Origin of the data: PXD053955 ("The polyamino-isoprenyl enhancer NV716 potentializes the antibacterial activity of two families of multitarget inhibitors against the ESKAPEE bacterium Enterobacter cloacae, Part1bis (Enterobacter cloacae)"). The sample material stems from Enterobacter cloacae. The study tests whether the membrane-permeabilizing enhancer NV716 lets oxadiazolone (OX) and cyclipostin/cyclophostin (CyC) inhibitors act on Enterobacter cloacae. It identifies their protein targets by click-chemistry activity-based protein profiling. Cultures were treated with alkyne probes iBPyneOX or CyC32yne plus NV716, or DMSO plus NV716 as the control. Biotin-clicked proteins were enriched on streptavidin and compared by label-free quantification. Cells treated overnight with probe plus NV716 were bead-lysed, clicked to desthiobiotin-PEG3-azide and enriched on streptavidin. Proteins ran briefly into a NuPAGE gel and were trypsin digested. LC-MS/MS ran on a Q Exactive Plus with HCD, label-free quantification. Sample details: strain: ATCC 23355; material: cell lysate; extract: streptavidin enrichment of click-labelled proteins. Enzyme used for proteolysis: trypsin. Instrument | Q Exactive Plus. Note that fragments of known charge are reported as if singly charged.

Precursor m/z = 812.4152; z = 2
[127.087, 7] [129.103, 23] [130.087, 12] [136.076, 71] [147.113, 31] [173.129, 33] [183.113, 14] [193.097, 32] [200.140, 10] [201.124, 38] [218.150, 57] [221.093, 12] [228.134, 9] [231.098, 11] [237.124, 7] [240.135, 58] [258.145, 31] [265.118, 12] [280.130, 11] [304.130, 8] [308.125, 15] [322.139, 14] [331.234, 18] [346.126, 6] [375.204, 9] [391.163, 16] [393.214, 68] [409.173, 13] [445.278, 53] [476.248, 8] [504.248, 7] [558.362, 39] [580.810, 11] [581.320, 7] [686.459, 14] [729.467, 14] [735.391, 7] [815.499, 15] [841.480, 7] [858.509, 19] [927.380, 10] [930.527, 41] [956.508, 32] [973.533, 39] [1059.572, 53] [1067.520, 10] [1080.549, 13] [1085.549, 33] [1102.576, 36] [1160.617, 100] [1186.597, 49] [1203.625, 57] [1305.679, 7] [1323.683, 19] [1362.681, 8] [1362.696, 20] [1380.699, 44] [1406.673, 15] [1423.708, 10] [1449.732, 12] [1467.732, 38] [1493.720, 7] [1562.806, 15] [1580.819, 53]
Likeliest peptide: none found